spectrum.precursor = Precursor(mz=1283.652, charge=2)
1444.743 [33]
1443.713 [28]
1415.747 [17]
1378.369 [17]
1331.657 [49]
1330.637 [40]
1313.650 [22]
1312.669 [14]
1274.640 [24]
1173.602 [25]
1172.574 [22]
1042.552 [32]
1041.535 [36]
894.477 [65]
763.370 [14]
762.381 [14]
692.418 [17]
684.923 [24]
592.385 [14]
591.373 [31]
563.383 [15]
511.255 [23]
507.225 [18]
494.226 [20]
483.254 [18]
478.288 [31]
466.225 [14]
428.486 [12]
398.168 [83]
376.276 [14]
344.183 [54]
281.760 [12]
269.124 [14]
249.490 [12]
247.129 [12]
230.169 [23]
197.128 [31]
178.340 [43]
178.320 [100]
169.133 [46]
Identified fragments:
cleaved tag: 230.169
y2: 247.129
int. PGN: 269.124
y3: 344.183
int. PGNE: 398.168
b2: 478.288
int. PGNEI: 511.255
a3: 563.383
b3: 591.373
b4: 692.418
b6: 894.477
b7: 1041.535
b8: 1172.574
precursor-H2O++: 1274.640
b10-H2O: 1312.669
b10: 1330.637
a11: 1415.747
b11: 1443.713
Assignment: (tmt)-TFITSDFMTGIPATPGNEIPVE, very likely
Modified residues: a TMT 6/10/11-plex tag on the N-terminus | Monoisotopic mass: 2565.2875 Da | Explained intensity: 48% | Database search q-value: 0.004 | From protein: GMP synthase [glutamine-hydrolyzing] (GMPS, P49915) | Neutral mass: 2565.289 Da | Residues whose order the peaks leave open: T1-F2, S5-D6, T9-G10, P12-I19, V21-E22

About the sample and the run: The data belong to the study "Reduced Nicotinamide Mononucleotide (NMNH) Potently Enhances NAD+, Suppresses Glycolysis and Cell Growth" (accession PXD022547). The biological material was derived from Homo sapiens. Sample conditions: material: cultured cells. The peptides result from digestion with trypsin. MS/MS on Orbitrap Fusion Lumos, fragmentation by HCD.